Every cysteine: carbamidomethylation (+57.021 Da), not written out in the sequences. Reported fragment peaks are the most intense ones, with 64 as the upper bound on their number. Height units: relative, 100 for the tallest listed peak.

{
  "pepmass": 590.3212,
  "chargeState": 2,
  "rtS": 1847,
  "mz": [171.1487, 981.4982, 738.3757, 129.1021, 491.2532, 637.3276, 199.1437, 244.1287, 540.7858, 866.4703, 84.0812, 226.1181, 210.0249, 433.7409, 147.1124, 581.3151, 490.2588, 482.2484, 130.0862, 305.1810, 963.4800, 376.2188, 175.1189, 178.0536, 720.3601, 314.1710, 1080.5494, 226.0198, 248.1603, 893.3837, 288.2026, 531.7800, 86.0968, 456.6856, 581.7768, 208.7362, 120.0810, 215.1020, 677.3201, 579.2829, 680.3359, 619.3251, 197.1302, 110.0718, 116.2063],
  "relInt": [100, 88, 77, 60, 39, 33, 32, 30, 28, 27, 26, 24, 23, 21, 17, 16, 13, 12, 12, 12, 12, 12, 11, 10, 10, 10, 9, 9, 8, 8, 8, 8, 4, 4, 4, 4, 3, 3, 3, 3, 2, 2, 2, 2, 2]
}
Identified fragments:
y(1) 147.1124
y(2) 248.1603
y(3) 305.1810
y(4) 376.2188
y(5) 490.2588
y(6) 637.3276
y(7) 738.3757
y(8) 866.4703
y(8)++ 433.7409
y(9) 981.4982
y(9)++ 491.2532
y(10)++ 540.7858
b(2) 199.1437
b(3) 314.1710
y(1)-H2O 129.1021
y(1)-NH3 130.0862
y(6)-H2O 619.3251
y(7)-H2O 720.3601
y(9)-H2O 963.4800
y(9)-H2O++ 482.2484
y(10)-H2O++ 531.7800
a(2) 171.1487
precursor-H2O++ 581.3151
internal VD 215.1020
internal DK 244.1287
immonium K-NH3 84.0812
immonium F 120.0810
Candidate peptides:
1) VVDKTFNAGTK	high
Mods: none; Elemental formula: C52H86N14O17; Share of listed intensity explained: 84%; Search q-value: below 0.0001; Protein match: Elongation factor P (efp, A0A9R0NVF0); Residues: 49-59; Protein's organism: Amycolatopsis mediterranei

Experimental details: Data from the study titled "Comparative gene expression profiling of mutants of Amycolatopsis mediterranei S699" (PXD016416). Organism of origin: Amycolatopsis mediterranei S699. Sample conditions: material: cells. Protein digestion was performed with trypsin. Source instrument: Q Exactive.